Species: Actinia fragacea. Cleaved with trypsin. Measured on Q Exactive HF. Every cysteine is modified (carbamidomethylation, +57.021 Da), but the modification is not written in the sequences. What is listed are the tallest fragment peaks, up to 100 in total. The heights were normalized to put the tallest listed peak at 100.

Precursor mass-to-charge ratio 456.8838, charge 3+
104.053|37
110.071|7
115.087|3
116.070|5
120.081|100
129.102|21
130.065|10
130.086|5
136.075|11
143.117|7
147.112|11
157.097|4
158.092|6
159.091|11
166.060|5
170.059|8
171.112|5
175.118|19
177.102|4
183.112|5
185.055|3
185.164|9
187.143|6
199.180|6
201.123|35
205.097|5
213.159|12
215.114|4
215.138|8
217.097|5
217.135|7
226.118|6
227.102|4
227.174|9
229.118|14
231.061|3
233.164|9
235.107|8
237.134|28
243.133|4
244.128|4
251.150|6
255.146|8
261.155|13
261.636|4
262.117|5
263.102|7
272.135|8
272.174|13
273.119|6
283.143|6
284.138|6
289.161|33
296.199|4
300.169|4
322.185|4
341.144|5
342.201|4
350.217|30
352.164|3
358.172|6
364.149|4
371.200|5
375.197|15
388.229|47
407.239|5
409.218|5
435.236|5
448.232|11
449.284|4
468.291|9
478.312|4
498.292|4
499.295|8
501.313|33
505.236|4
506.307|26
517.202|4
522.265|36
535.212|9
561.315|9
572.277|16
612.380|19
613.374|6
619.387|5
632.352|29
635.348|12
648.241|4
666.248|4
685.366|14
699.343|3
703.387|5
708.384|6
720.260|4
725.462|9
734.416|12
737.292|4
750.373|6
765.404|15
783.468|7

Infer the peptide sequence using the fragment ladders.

The precursor sits at m/z 456.8838 with charge 3+, so the neutral mass is 1367.630 Da.

y ladder from the C-terminus, baseline water + proton = 19.018:
y1 175.118: +156.100 = R
y ion 289.161: +114.043 = perhaps N, or G + G
y ion 388.229: +99.068 = V
y ion 501.313: +113.084 = L/I
y ion 632.352: +131.039 = M
y ion 703.387: +71.035 = A
Subtracting the last y ion from MH+: 665.25 = a gap (residues unknown)

In the b series, reading runs from the N-terminus and begins at a proton (1.007):
b2 263.102: +262.095 = a gap that could be D + F, or M + M
b3 364.149: +101.047 = T
b5 535.212: +171.063 = a gap that could be G + N
b6 666.248: +131.036 = M
b7 737.292: +71.044 = A

What the steps support is [262.095]T[171.063]MAMLV[114.043]R; they leave the rest open. Any L could be I.

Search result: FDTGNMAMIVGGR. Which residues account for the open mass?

The gap of 262.095 is FD, calculated 262.095.
The gap of 171.063 is GN, calculated 171.064.
The gap of 114.043 is GG, calculated 114.043.
Whole peptide: calculated 1367.633 Da, measured 1367.630.

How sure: 99%
Labelled peaks:
m/z 175.118: y1
m/z 289.161: y3
m/z 388.229: y4
m/z 501.313: y5
m/z 632.352: y6
m/z 703.387: y7
m/z 263.102: b2
m/z 364.149: b3
m/z 535.212: b5
m/z 666.248: b6
m/z 737.292: b7
m/z 158.092: y1-17
m/z 215.114: y2-17
m/z 272.135: y3-17
m/z 371.200: y4-17
m/z 517.202: b5-18
m/z 648.241: b6-18
m/z 720.260: b7-17
m/z 235.107: a2
m/z 273.119: internal-TGN
m/z 104.053: immonium M
m/z 120.081: immonium F